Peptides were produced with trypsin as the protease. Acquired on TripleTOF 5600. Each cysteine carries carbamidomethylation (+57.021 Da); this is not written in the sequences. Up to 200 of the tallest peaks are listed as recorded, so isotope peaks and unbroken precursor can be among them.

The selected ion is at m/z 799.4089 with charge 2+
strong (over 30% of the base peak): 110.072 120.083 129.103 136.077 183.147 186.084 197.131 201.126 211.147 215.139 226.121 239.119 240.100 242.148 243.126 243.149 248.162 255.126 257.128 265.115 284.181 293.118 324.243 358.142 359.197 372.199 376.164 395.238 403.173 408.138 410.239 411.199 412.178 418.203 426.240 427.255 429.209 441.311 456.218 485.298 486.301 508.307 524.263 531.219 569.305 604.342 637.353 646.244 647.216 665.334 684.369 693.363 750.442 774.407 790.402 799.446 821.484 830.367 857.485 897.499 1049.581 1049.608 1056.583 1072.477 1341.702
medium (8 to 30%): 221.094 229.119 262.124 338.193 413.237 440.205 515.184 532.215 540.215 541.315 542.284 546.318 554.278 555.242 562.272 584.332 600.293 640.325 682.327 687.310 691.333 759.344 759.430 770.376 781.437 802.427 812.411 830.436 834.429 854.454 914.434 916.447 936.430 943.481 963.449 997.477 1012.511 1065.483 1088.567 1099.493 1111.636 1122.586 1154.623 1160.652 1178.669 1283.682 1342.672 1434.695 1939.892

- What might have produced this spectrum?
  QQYEDLALEIFTK (confidence 99%)

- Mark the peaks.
  136.08 imm. Y | 120.08 imm. F | 129.10 y1-18 | 646.24 b5-18 | 830.37 b7-18 | 240.10 b2-17 | 637.35 y5 | 821.48 y7 | 790.40 prec-18(2+) | 239.12 b2-18 | 1072.48 b9-18 | 508.31 y4 | 1049.58 y9 | 395.24 y3 | 750.44 y6 | 248.16 y2 | 1341.70 y11 | 427.26 int LALE | 257.13 b2 | 531.22 b4-18 | 532.22 b4-17 | 759.34 b6-18 | 1434.70 b12-17

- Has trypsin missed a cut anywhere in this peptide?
  Missed sites: 0.

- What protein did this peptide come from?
  WD repeat-containing protein 35 (Wdr35, Q8BND3), residues 1103 to 1115.